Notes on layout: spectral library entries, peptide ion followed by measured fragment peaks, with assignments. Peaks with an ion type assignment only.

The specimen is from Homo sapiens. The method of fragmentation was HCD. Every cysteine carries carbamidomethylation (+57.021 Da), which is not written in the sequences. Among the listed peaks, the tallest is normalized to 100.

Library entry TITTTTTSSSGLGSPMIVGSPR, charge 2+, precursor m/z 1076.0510
272.1730 17 y2
399.2227 13 b4-H2O
416.2259 51 y4
515.2948 16 y5
856.4684 61 y8
943.5069 29 y9
1000.5246 100 y10
1170.6321 82 y12
1257.6614 26 y13
1344.6926 51 y14
1431.7297 76 y15
1532.7717 25 y16
1633.8132 55 y17
1734.8783 20 y18
P(correct): 99%

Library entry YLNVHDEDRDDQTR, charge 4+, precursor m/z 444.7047
110.0718 16 imm H
136.0760 100 imm Y
158.0927 3 y1-NH3
175.1193 9 y1
228.1347 17 internal LN
237.1349 4 internal VH
249.1601 27 a2
253.0936 6 internal HD
386.2150 4 y3-H2O
395.6942 9 y6^2+
404.2261 24 y3
429.5179 9 y10^3+
453.2082 6 y7^2+
517.7302 9 y8^2+
519.2531 10 y4
575.2430 14 y9^2+
634.2807 5 y5
643.7725 20 y10^2+
693.3082 7 y11^2+
750.3245 4 y12^2+
P(correct): 99%

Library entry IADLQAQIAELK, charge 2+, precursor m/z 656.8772
101.0716 17 imm Q
129.1026 40 y1-H2O
130.0866 17 y1-NH3
147.1130 33 y1
157.1339 55 a2
185.1288 42 b2
201.1237 33 internal DL-CO
229.1186 16 internal DL
242.1501 18 internal LQ
260.1970 24 y2
300.1558 100 b3
460.2772 26 y4
573.3615 20 y5
701.4204 21 y6
772.4559 72 y7
883.4905 20 y8-NH3
900.5162 46 y8
1013.6008 19 y9
1128.6278 52 y10
1199.6670 29 y11
P(correct): 99%